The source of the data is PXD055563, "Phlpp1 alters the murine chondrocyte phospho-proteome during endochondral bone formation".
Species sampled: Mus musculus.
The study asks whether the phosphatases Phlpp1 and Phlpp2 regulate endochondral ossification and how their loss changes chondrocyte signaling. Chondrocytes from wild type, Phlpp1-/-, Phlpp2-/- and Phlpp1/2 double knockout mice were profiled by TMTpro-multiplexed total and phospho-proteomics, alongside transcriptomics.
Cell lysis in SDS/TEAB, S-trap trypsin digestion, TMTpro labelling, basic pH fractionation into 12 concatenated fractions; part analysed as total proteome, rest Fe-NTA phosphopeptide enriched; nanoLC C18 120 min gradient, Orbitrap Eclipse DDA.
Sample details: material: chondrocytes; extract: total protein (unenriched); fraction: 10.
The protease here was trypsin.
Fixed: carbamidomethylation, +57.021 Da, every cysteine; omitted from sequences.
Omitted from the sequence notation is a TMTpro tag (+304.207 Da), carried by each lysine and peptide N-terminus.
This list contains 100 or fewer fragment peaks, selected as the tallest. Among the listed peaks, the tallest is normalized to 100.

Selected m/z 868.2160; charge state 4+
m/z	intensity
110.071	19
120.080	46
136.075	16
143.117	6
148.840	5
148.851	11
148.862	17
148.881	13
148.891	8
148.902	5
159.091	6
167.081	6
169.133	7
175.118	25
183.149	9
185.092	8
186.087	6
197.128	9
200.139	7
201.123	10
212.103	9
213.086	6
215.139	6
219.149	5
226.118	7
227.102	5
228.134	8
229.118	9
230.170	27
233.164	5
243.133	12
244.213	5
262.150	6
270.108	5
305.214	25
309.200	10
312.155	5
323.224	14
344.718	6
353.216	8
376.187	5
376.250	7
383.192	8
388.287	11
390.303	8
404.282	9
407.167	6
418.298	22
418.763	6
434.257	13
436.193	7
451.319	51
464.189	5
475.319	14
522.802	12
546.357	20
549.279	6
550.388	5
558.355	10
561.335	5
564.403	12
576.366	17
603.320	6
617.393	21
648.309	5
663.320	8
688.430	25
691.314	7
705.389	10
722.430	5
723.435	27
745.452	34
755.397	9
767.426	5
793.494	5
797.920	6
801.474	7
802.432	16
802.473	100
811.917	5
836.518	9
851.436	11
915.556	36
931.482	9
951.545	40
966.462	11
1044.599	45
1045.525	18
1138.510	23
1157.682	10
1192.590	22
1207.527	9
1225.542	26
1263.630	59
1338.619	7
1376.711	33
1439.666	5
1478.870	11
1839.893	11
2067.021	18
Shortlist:
- IQAAGGIELFVGGIGPDGHIAFNEPGSSLVSR (99%)
Modified residues: only the fixed ones; Calculated monoisotopic mass: 3468.8326 Da; Precursor mass error: +0.7 ppm; Bond coverage: 20 of 31; Source protein: Glucosamine-6-phosphate deaminase 1 (Gnpda1, O88958); Residues: 125-156
Ion assignments: y1 at 175.118, y2 at 262.150, y5 at 561.335, y7 at 705.389, y9 at 931.482, y10 at 1045.525, y11 at 1192.590, y12 at 1263.630, y13 at 1376.711, y18 at 1839.893, y21 at 2067.021, b1 at 418.298, b2 at 546.357, b3 at 617.393, b4 at 688.430, b5 at 745.452, b6 at 802.473, b7 at 915.556, b8 at 1044.599, b9 at 1157.682, a1 at 390.303, internal-PD-CO at 185.092, internal-AGG at 186.087, internal-SL at 201.123, internal-PD at 213.086, internal-IE-CO at 215.139, internal-EP at 227.102, internal-GGI at 228.134, internal-IE at 243.133, internal-GPD at 270.108, internal-IGPD at 383.192, internal-PDGH at 407.167, imm. H at 110.071, imm. F at 120.080, tag ion at 305.214
Probable second peptide in the scan: AVTFIDLTTLSGDDTFSNVQR, 3+, precursor 868.79. Ions: b2 at 475.319, b3 at 576.366, y5 at 603.320, b4 at 723.435, b5 at 836.518, y7 at 851.436, b6 at 951.545, y8 at 966.462, y10 at 1138.510, y11 at 1225.542, y12 at 1338.619, y13 at 1439.666